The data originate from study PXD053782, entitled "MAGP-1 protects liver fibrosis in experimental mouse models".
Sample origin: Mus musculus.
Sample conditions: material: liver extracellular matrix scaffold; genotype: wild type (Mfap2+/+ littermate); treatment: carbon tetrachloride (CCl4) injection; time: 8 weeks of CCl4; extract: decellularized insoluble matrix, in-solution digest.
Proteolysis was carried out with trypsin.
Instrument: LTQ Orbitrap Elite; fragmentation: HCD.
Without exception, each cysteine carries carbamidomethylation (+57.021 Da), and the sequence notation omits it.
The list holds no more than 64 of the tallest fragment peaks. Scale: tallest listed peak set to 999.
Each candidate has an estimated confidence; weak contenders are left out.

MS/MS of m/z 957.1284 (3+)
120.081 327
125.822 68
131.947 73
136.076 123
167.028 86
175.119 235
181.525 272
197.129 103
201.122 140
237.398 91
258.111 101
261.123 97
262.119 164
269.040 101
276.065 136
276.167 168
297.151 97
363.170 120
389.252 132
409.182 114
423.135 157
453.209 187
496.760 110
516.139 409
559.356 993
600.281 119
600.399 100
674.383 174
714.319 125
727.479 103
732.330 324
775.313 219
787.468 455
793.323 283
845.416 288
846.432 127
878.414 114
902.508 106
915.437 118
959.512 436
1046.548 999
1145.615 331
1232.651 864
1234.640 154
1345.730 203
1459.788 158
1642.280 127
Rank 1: QECDFLPSAGGTFNISVSGDIDGLITR
Match confidence: near certain
Theoretical neutral mass: 2868.3600 Da; Bond coverage: 14 of 26; From protein: Protein transport protein Sec31A (Sec31a, Q3UPL0); Residues whose order the peaks leave open: Q1-E2, C3-L6, P7-F13, G19-D20, G23-L24
Peak identities: {"imm. F": 120.08, "y_1": 175.12, "int IS": 201.12, "b_2": 258.11, "int FN": 262.12, "int CD": 276.07, "y_2": 276.17, "y_3": 389.25, "int CDF": 423.14, "b_4-NH3": 516.14, "y_5": 559.36, "y_6": 674.38, "b_6-H2O": 775.31, "y_7": 787.47, "b_6": 793.32, "y_9": 959.51, "y_10": 1046.55, "y_11": 1145.62, "y_12": 1232.65, "y_13": 1345.73, "y_14": 1459.79}